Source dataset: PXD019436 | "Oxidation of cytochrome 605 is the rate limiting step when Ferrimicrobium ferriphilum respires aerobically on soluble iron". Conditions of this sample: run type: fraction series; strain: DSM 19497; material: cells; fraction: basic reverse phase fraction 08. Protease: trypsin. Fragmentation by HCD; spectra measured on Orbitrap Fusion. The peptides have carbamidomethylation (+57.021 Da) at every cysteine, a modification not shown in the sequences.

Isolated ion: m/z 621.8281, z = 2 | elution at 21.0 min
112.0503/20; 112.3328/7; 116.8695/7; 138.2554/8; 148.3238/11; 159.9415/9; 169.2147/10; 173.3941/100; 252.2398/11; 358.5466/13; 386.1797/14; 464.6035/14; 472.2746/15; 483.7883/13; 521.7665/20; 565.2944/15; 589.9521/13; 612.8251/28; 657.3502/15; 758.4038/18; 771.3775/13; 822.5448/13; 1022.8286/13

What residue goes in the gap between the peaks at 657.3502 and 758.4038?
A residue mass of 101.0477, that of threonine (T), matches the observed gap of 101.0536.

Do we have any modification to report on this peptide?
None to report.

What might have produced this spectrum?
1. ISFHTGQPVEK (secure, 99%)

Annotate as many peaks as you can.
[(472.2746, "y4+"), (657.3502, "y6+ +GQ"), (758.4038, "y7+ +T"), (521.7665, "y9++ +FH"), (771.3775, "b7+"), (612.8251, "parent-H2O++"), (386.1797, "int FHT")]